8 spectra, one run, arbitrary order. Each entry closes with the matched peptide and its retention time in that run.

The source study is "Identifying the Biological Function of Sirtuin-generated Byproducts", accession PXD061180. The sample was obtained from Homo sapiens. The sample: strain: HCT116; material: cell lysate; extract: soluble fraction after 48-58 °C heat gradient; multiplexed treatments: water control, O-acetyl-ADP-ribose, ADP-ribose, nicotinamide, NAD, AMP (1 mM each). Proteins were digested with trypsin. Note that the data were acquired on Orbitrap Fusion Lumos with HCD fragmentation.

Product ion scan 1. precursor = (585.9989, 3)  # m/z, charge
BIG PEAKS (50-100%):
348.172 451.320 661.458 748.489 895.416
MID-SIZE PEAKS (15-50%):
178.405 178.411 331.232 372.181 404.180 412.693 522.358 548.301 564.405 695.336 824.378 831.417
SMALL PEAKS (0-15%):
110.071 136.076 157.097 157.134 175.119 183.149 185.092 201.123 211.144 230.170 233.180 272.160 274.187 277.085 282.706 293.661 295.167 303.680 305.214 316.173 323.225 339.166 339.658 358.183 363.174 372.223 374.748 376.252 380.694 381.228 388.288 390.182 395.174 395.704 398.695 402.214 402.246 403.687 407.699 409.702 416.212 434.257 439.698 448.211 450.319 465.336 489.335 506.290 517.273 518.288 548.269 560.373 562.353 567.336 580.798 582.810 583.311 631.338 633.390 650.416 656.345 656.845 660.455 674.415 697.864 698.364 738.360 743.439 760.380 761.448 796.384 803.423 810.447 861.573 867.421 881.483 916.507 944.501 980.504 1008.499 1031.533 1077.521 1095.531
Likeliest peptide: [TMTpro]-ENM[Oxidation]EAISPLK[TMTpro] (confident, 99%)
Fragment matches: 451.320 [y1], 564.405 [y2], 282.706 [y2++], 661.458 [y3], 331.232 [y3++], 748.489 [y4], 374.748 [y4++], 861.573 [y5], 434.257 [b1], 548.301 [b2], 695.336 [b3], 824.378 [b4], 895.416 [b5], 1008.499 [b6], 1095.531 [b7], 631.338 [b3-CH4SO], 760.380 [b4-CH4SO], 831.417 [b5-CH4SO], 944.501 [b6-CH4SO], 1031.533 [b7-CH4SO], 1077.521 [b7-H2O], 796.384 [a4], 867.421 [a5], 980.504 [a6], 157.097 [SP-CO internal], 183.149 [PL-CO internal], 185.092 [SP internal], 201.123 [IS internal], 211.144 [PL internal], 272.160 [AIS internal], 277.085 [M[Oxidation]E internal], 305.214 [intact tag]
Elution time: 29.8 minutes

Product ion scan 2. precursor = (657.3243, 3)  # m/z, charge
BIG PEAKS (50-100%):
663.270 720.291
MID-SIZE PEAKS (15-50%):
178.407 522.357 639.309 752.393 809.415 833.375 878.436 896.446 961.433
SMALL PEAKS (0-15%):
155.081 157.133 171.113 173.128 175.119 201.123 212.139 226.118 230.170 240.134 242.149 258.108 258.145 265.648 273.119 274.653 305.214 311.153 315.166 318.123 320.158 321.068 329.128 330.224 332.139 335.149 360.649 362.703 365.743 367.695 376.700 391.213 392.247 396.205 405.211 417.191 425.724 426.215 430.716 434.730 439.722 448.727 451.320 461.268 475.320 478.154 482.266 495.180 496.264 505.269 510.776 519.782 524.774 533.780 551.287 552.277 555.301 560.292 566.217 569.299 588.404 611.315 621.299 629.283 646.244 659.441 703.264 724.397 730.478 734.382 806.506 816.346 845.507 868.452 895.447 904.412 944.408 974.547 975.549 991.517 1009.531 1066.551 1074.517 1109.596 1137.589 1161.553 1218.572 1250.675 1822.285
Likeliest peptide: [TMTpro]-SC[Carbamidomethyl]SLGSLGALGPAC[Carbamidomethyl]C[Carbamidomethyl]R (confident, 99%)
Fragment matches: 175.119 [y1], 335.149 [y2], 495.180 [y3], 566.217 [y4], 663.270 [y5], 332.139 [y5++], 720.291 [y6], 360.649 [y6++], 833.375 [y7], 417.191 [y7++], 904.412 [y8], 961.433 [y9], 1074.517 [y10], 1161.553 [y11], 1218.572 [y12], 392.247 [b1], 552.277 [b2], 639.309 [b3], 752.393 [b4], 809.415 [b5], 896.446 [b6], 1009.531 [b7], 1066.551 [b8], 1137.589 [b9], 1250.675 [b10], 318.123 [y2-NH3], 478.154 [y3-NH3], 646.244 [y5-NH3], 703.264 [y6-NH3], 816.346 [y7-NH3], 944.408 [y9-NH3], 621.299 [b3-H2O], 734.382 [b4-H2O], 878.436 [b6-H2O], 991.517 [b7-H2O], 611.315 [a3], 724.397 [a4], 868.452 [a6], 1109.596 [a9], 155.081 [GP internal], 171.113 [LG internal], 173.128 [SL-CO internal], 201.123 [SL internal], 226.118 [GPA internal], 240.134 [SLG-H2O internal], 242.149 [LGA internal], 258.145 [SLG internal], 315.166 [GSLG internal], 321.068 [C[Carbamidomethyl]C[Carbamidomethyl] internal], 329.128 [PAC[Carbamidomethyl] internal], 305.214 [intact tag]
Elution time: 42.1 minutes

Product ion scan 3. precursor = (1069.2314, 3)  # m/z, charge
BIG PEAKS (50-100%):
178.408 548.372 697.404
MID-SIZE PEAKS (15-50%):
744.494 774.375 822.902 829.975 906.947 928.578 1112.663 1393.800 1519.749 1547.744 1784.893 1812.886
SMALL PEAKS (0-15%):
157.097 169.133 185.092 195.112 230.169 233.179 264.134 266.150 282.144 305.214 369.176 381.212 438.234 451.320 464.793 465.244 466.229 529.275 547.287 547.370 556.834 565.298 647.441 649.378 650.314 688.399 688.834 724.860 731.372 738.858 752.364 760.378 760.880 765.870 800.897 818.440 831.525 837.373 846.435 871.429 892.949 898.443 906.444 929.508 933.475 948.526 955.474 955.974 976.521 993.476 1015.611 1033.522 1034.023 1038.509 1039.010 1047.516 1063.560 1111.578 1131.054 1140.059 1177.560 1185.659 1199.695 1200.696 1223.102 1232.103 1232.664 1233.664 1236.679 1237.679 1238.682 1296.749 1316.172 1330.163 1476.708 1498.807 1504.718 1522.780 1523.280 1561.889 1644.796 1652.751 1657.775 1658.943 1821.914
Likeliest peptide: [TMTpro]-C[Carbamidomethyl]EQDRPSPTTAPPAPPSPSPSPVPK[TMTpro] (confident, 99%)
Fragment matches: 451.320 [y1], 548.372 [y2], 647.441 [y3], 744.494 [y4], 831.525 [y5], 928.578 [y6], 464.793 [y6++], 1015.611 [y7], 1112.663 [y8], 556.834 [y8++], 1199.695 [y9], 1296.749 [y10], 1393.800 [y11], 697.404 [y11++], 1561.889 [y13], 1658.943 [y14], 829.975 [y14++], 465.244 [b1], 837.373 [b4], 993.476 [b5], 1177.560 [b7], 1476.708 [b10], 738.858 [b10++], 1547.744 [b11], 774.375 [b11++], 1644.796 [b12], 822.902 [b12++], 871.429 [b13++], 1812.886 [b14], 906.947 [b14++], 955.474 [b15++], 1047.516 [b17++], 688.399 [y11-H2O++], 1233.664 [y22-H2O++], 1038.509 [b17-H2O++], 1039.010 [b17-NH3++], 1131.054 [b19-NH3++], 1519.749 [a11], 1784.893 [a14], 1063.560 [precursor-NH3+++], 157.097 [PS-CO internal], 185.092 [PS internal], 195.112 [PP internal], 264.134 [PSP-H2O internal], 266.150 [APP internal], 282.144 [PSP internal], 369.176 [PSPS internal], 381.212 [PSPV internal], 466.229 [PPSPS internal], 547.287 [PPAPPS internal], 565.298 [PTTAPP internal], 305.214 [intact tag], 955.974 [b15++ isotope], 1200.696 [y9 isotope]
Elution time: 27.1 minutes

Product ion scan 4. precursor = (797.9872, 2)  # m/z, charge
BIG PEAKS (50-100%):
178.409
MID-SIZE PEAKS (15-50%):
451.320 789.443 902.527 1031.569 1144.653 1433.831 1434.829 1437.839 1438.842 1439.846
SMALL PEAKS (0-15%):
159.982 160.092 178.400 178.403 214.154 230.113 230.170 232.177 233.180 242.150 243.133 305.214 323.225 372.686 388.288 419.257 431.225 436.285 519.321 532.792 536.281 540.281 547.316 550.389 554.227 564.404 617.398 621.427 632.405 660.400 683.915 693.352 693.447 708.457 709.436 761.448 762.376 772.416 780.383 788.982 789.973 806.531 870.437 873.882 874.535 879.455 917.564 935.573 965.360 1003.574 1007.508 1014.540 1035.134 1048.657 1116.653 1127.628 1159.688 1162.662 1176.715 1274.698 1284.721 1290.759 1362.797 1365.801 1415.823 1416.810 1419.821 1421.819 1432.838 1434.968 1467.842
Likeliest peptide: [TMTpro]-NQLELELK[TMTpro] (confident, 99%)
Fragment matches: 451.320 [y1], 564.404 [y2], 693.447 [y3], 806.531 [y4], 935.573 [y5], 1048.657 [y6], 1176.715 [y7], 419.257 [b1], 547.316 [b2], 660.400 [b3], 789.443 [b4], 902.527 [b5], 1031.569 [b6], 1144.653 [b7], 917.564 [y5-H2O], 1159.688 [y7-NH3], 772.416 [b4-NH3], 1014.540 [b6-NH3], 1127.628 [b7-NH3], 519.321 [a2], 632.405 [a3], 761.448 [a4], 874.535 [a5], 1003.574 [a6], 1116.653 [a7], 788.982 [precursor-H2O++], 305.214 [intact tag]
Elution time: 51.3 minutes

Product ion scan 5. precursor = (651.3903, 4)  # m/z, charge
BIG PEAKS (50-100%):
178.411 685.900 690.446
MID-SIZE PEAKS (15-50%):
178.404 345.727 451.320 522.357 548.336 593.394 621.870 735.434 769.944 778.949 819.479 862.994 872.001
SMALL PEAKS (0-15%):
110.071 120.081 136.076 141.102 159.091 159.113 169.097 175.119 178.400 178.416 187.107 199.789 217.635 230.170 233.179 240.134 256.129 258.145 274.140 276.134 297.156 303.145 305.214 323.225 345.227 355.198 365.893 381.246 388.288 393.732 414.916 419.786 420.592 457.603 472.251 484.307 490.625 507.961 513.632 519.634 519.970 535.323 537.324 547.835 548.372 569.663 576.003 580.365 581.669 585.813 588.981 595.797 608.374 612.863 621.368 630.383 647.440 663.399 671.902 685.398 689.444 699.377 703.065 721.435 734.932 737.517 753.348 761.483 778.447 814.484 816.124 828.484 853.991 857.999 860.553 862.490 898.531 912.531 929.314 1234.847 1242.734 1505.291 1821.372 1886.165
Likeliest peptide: [TMTpro]-K[TMTpro]TEQFQVSVSVAPAAK[TMTpro] (confident, 99%)
Fragment matches: 451.320 [y1], 522.357 [y2], 593.394 [y3], 690.446 [y4], 345.727 [y4++], 761.483 [y5], 381.246 [y5++], 860.553 [y6], 737.517 [b1], 419.786 [b2++], 484.307 [b3++], 548.336 [b4++], 1242.734 [b5], 621.870 [b5++], 685.900 [b6++], 735.434 [b7++], 778.949 [b8++], 828.484 [b9++], 872.001 [b10++], 671.902 [y11-H2O++], 612.863 [b5-H2O++], 769.944 [b8-H2O++], 819.479 [b9-H2O++], 862.994 [b10-H2O++], 912.531 [b11-H2O++], 141.102 [AP-CO internal], 159.113 [VS-CO internal], 169.097 [AP internal], 187.107 [VS internal], 240.134 [APA internal], 256.129 [SVS-H2O internal], 258.145 [SVA internal], 274.140 [SVS internal], 276.134 [QF internal], 355.198 [SVAP internal], 120.081 [imm F], 305.214 [intact tag]
Elution time: 46.4 minutes

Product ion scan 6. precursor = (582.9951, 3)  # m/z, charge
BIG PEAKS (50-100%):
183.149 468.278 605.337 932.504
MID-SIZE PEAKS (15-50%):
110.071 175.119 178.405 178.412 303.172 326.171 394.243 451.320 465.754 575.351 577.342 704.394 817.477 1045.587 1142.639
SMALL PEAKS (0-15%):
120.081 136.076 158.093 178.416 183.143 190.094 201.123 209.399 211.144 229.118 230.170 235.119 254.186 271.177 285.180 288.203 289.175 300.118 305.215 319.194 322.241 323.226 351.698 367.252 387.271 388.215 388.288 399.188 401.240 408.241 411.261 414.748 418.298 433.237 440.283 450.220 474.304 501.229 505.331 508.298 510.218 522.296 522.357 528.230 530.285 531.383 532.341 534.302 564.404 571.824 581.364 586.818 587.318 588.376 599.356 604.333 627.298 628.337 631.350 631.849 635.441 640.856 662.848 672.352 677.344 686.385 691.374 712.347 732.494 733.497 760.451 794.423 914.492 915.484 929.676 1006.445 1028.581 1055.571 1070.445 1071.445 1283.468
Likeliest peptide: [TMTpro]-YHPIDIETSVIR (confident, 99%)
Fragment matches: 175.119 [y1], 288.203 [y2], 387.271 [y3], 474.304 [y4], 575.351 [y5], 704.394 [y6], 817.477 [y7], 932.504 [y8], 1045.587 [y9], 1142.639 [y10], 571.824 [y10++], 468.278 [b1], 605.337 [b2], 303.172 [b2++], 351.698 [b3++], 408.241 [b4++], 465.754 [b5++], 522.296 [b6++], 586.818 [b7++], 158.093 [y1-NH3], 271.177 [y2-NH3], 686.385 [y6-H2O], 914.492 [y8-H2O], 915.484 [y8-NH3], 631.350 [y11-H2O++], 628.337 [b8-H2O++], 440.283 [a1], 577.342 [a2], 183.149 [PI-CO internal], 201.123 [ID-CO internal], 211.144 [PI internal], 229.118 [ID internal], 235.119 [HP internal], 326.171 [PID internal], 401.240 [TSVI internal], 110.071 [imm H], 136.076 [imm Y], 305.215 [intact tag], 587.318 [b7++ isotope], 631.849 [y11-H2O++ isotope]
Elution time: 41.8 minutes

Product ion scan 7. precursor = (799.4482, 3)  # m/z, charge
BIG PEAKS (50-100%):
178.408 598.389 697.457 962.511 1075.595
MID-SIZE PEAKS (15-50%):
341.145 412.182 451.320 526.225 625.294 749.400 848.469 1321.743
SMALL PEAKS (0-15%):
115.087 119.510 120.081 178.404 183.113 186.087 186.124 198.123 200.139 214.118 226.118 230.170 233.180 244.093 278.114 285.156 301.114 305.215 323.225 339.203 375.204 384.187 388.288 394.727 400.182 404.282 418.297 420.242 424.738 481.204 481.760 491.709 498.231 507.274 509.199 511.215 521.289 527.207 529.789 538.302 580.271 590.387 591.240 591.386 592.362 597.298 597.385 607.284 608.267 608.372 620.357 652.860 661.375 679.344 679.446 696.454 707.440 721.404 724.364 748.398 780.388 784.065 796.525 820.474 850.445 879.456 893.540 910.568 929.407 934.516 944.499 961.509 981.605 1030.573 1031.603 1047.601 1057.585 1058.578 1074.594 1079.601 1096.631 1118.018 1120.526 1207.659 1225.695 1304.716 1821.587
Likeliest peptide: [TMTpro]-DSLEVNIPQDANVVFK[TMTpro] (confident, 99%)
Fragment matches: 451.320 [y1], 598.389 [y2], 697.457 [y3], 796.525 [y4], 910.568 [y5], 981.605 [y6], 1096.631 [y7], 1321.743 [y9], 661.375 [y9++], 420.242 [b1], 507.274 [b2], 620.357 [b3], 749.400 [b4], 848.469 [b5], 962.511 [b6], 1075.595 [b7], 679.446 [y3-H2O], 893.540 [y5-NH3], 1079.601 [y7-NH3], 1207.659 [y8-NH3], 1304.716 [y9-NH3], 652.860 [y9-NH3++], 944.499 [b6-H2O], 1057.585 [b7-H2O], 1058.578 [b7-NH3], 592.362 [a3], 721.404 [a4], 820.474 [a5], 934.516 [a6], 1047.601 [a7], 186.087 [AN internal], 186.124 [VN-CO internal], 198.123 [PQ-CO internal], 214.118 [VN internal], 226.118 [PQ internal], 244.093 [QD internal], 285.156 [ANV internal], 301.114 [DAN internal], 339.203 [IPQ internal], 341.145 [PQD internal], 400.182 [DANV internal], 412.182 [PQDA internal], 526.225 [PQDAN internal], 625.294 [PQDANV internal], 120.081 [imm F], 305.215 [intact tag]
Elution time: 80.5 minutes

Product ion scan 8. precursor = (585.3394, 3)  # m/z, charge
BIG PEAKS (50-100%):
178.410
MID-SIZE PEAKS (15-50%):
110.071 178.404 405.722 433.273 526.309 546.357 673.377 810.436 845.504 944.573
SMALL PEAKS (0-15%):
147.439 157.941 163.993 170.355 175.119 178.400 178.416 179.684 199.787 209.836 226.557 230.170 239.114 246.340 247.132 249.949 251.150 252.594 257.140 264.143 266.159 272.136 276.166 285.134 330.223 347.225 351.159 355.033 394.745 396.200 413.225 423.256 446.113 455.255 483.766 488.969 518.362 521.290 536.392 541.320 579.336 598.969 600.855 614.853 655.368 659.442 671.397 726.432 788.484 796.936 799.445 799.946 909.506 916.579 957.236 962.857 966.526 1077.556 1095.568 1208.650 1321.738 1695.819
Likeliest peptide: [TMTpro]-QILEGVHFLHTR (confident, 99%)
Fragment matches: 175.119 [y1], 276.166 [y2], 413.225 [y3], 526.309 [y4], 673.377 [y5], 810.436 [y6], 405.722 [y6++], 909.506 [y7], 455.255 [y7++], 966.526 [y8], 483.766 [y8++], 1095.568 [y9], 1208.650 [y10], 1321.738 [y11], 433.273 [b1], 546.357 [b2], 659.442 [b3], 788.484 [b4], 845.504 [b5], 944.573 [b6], 541.320 [b7++], 614.853 [b8++], 671.397 [b9++], 396.200 [y3-NH3], 655.368 [y5-H2O], 1077.556 [y9-H2O], 518.362 [a2], 916.579 [a6], 579.336 [precursor-H2O+++], 239.114 [HT internal], 251.150 [LH internal], 257.140 [HF-CO internal], 285.134 [HF internal], 110.071 [imm H]
Elution time: 44.3 minutes